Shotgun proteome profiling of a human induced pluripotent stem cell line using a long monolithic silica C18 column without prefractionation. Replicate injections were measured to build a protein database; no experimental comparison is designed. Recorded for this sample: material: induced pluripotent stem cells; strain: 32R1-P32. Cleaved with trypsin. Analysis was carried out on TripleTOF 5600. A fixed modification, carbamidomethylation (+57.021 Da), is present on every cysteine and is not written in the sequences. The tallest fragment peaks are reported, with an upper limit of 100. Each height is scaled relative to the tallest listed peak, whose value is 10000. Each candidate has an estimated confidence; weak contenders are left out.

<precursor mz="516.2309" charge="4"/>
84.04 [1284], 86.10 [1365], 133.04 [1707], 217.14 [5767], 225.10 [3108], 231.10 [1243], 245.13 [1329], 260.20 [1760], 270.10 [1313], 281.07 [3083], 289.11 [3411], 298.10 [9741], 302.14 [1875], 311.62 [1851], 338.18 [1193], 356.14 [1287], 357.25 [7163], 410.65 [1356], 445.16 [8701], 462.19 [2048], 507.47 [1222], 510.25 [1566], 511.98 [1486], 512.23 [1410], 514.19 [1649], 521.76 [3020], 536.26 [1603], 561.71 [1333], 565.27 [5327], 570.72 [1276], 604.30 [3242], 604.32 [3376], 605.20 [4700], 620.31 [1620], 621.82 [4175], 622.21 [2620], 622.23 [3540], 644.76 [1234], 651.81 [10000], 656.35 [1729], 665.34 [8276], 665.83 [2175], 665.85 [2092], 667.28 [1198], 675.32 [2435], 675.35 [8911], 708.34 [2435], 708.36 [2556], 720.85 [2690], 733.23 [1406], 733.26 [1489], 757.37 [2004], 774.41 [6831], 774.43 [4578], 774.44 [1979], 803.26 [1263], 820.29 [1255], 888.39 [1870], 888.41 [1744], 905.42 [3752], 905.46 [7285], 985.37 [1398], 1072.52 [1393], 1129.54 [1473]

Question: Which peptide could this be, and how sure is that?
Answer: CHFCQSISHMVASCPLK (99%)

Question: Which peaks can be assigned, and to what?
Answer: 298.10 b2, 675.35 y6, 445.16 b3, 665.34 y12 2+, 905.46 y8, 357.25 y3, 565.27 y10 2+, 605.20 b4, 774.43 y7, 621.82 y11 2+, 604.32 y5, 225.10 int(SH), 521.76 y9 2+, 720.85 y13-NH3 2+, 260.20 y2, 133.04 a1, 733.26 b5, 511.98 precursor-NH3 4+, 1129.54 y10, 512.23 precursor-NH3 4+ M+1, 86.10 immonium L/I, 410.65 b6 2+, 270.10 a2, 84.04 immonium Q-NH3, 570.72 b9-NH3 2+, 803.26 b6-NH3, 820.29 b6, 644.76 b10 2+, 338.18 y6 2+

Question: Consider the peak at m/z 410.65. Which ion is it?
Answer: m/z 410.65 = b6 2+; the first 6 residues (CHFCQS), charge 2+.

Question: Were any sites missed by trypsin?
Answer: There are none.

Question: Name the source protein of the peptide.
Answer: Protein lin-28 homolog A (LIN28A, Q9H9Z2), residues 161 to 177.